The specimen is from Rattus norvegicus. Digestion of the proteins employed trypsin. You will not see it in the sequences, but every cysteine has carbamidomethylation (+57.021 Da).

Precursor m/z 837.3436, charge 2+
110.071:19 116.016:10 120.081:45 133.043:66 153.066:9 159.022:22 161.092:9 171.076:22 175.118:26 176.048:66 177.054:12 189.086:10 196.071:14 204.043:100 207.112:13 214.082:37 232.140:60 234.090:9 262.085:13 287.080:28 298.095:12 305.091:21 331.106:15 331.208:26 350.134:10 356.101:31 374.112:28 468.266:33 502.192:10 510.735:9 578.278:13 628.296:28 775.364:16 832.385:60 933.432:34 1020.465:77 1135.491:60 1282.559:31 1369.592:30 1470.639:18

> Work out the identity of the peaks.
m/z 175.118: y1
m/z 232.140: y2
m/z 331.208: y3
m/z 468.266: y4
m/z 628.296: y5
m/z 775.364: y6
m/z 832.385: y7
m/z 933.432: y8
m/z 1020.465: y9
m/z 510.735: y9^2
m/z 1135.491: y10
m/z 1282.559: y11
m/z 1369.592: y12
m/z 1470.639: y13
m/z 204.043: b1
m/z 305.091: b2
m/z 287.080: b2-H2O
m/z 374.112: b3-H2O
m/z 176.048: a1
m/z 161.092: int(TS-CO)
m/z 171.076: int(TS-H2O)
m/z 189.086: int(TS)
m/z 298.095: int(CH)
m/z 350.134: int(SFD)
m/z 110.071: Imm-H
m/z 120.081: Imm-F
m/z 133.043: Imm-C(cam)
m/z 177.054: a1 iso1

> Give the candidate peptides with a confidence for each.
(carb)-CTSFDSTGFCHVGR [0.90]

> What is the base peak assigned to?
m/z 204.043 is labelled b1, which refers to the first residue (C), charge 1+.